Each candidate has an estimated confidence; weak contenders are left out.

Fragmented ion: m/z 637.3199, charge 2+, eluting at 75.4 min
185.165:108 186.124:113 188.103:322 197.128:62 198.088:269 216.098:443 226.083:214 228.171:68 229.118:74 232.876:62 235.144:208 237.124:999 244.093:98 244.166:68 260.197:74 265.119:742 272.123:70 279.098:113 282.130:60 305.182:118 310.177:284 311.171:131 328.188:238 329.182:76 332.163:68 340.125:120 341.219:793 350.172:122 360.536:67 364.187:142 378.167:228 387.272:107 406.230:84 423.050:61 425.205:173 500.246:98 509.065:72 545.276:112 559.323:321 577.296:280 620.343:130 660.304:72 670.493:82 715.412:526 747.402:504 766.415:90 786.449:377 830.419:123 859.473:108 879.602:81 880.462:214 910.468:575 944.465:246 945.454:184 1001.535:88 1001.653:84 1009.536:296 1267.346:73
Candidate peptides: {"TYVYGIGNTSAK": "very likely, 90%"}
Modified residues: none
Molecular formula: C57H88N14O19
Calculated mass: 1272.6350 Da
Mass error: -7.7 ppm
Bonds covered: 6 of 11
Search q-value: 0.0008
Protein match: Small ribosomal subunit protein uS13 (rpsM, Q8KAJ5)
Position in protein: 19-30
Organism: Chlorobaculum tepidum
Termini: one end was not made by the enzyme
Residues whose order the peaks leave open: T1-Y2, G5-I6, G7-N8, S10-K12
Peak identities:
  237.124 a2
  265.119 b2
  305.182 y3
  364.187 b3
  406.230 y4
  577.296 y6
  747.402 y8
  910.468 y9
  1009.536 y10

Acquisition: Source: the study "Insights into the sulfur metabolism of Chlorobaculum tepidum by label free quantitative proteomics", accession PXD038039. This one is from Chlorobaculum tepidum TLS. Conditions of this sample: material: whole cell lysate; time: 20 hours post incubation. Protease used: trypsin. Fragmentation by HCD.